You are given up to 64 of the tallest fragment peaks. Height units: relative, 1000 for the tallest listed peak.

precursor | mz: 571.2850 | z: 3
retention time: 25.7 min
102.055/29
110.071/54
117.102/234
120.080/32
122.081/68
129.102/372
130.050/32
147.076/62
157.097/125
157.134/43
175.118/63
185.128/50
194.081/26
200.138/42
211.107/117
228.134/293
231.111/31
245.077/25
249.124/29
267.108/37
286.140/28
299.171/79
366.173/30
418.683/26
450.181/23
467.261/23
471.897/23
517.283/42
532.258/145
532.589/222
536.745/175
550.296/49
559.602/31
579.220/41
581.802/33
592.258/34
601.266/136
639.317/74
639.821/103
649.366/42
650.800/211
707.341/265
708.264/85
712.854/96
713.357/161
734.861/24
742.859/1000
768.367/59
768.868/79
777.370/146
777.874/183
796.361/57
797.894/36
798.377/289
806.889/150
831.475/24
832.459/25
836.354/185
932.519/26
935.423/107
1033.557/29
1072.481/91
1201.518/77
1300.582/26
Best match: VQALVEHVKEEC[+57.0215]DR (confidence 99%)
Formula: C71H118N22O25S | Calculated monoisotopic mass: 1710.8359 Da | Error: -1.6 ppm | Cleavages seen: 11 of 13 | Protein's organism: Homo sapiens | Observed mass: 1710.833 Da
Fragment annotation: {"E immonium": 102.055, "H immonium": 110.071, "internal-AL-CO": 157.134, "y1": 175.118, "internal-AL": 185.128, "a2": 200.138, "b2-NH3": 211.107, "b2": 228.134, "internal-EH": 267.108, "b3": 299.171, "internal-VEH": 366.173, "y6 2+": 418.683, "y11 3+": 471.897, "y8 2+": 536.745, "y4": 579.220, "y9-H2O 2+": 592.258, "y9 2+": 601.266, "y10 2+": 650.800, "y11 2+": 707.341, "y5": 708.264, "y12 2+": 742.859, "y13-NH3 2+": 798.377, "y13 2+": 806.889, "y6": 836.354, "y7": 935.423, "y8": 1072.481, "y9": 1201.518, "y10": 1300.582}

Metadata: Species of origin: Homo sapiens. The method of fragmentation was HCD.